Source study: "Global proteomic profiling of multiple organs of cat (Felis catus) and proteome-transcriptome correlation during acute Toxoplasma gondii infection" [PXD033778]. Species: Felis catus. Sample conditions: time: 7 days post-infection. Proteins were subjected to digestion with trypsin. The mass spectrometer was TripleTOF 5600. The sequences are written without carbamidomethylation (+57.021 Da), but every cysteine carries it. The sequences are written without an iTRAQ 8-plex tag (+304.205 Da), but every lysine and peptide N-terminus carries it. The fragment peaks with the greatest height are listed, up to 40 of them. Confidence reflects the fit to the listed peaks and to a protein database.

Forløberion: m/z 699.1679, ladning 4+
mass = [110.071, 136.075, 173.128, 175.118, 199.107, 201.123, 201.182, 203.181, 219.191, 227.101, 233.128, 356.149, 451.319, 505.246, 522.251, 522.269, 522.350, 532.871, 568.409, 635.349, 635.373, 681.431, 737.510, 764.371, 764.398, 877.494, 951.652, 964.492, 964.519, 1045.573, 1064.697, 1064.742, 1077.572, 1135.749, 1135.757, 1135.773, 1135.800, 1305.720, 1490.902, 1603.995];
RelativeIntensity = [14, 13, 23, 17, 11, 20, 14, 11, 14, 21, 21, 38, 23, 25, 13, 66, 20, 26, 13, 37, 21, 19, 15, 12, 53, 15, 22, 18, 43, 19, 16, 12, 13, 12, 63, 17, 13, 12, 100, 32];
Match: KTLLAPEEILLSIEIPYSR
Posterior probability: 0.99
Modifications: only the fixed ones
Theoretical neutral mass: 2792.6513 Da
Taxon: Felis catus
Neutral mass: 2792.642 Da
Identified fragments: 136.075 = Y immonium | 173.128 = int(LS-CO) | 175.118 = y_1 | 201.123 = int(LS) | 356.149 = int(PEE) | 505.246 = y_4-NH3 | 522.269 = y_4 | 532.871 = b_4++ | 635.349 = y_5 | 681.431 = b_7++ | 737.510 = b_1 | 764.398 = y_6 | 877.494 = y_7 | 951.652 = b_3 | 964.519 = y_8 | 1064.742 = b_4 | 1135.773 = b_5 | 1490.902 = b_8 | 1603.995 = b_9